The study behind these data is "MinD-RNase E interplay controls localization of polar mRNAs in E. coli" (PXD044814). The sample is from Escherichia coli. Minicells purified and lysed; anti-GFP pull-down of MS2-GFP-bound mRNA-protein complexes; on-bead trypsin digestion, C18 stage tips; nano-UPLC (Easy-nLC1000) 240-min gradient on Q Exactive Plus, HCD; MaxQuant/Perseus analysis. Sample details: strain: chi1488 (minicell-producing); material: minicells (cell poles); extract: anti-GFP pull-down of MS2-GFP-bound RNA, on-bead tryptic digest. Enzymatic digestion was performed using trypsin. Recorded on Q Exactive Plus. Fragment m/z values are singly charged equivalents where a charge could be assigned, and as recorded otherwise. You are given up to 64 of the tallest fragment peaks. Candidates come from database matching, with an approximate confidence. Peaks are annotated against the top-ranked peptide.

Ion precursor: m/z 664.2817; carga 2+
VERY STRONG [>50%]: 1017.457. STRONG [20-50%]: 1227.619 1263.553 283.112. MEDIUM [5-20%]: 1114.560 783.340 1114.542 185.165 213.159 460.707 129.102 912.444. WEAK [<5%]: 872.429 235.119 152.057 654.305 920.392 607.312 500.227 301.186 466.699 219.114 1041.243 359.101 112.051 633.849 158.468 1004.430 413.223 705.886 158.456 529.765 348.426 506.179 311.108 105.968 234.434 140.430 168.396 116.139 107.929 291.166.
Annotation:
m/z 654.305: y6
m/z 783.340: y7 +E
m/z 920.392: y8 +H
m/z 460.707: y8++
m/z 1017.457: y9 +P
m/z 311.108: b2 +M(+15.99)Y
m/z 500.227: y9-H2O++
m/z 283.112: a2
m/z 235.119: int(PH)
Call: M(+15.99)YPHEFSGGMR [fairly confident]
PTMs: oxidation on M1
Formula: C57H82N16O17S2
Calculated mass: 1326.5485 Da
Precursor error: +0.2 ppm
Intensity explained: 49%
Taxon: Escherichia coli
Observed mass: 1326.549 Da
Order not fixed by the main ion series: M1-Y2, F6-R11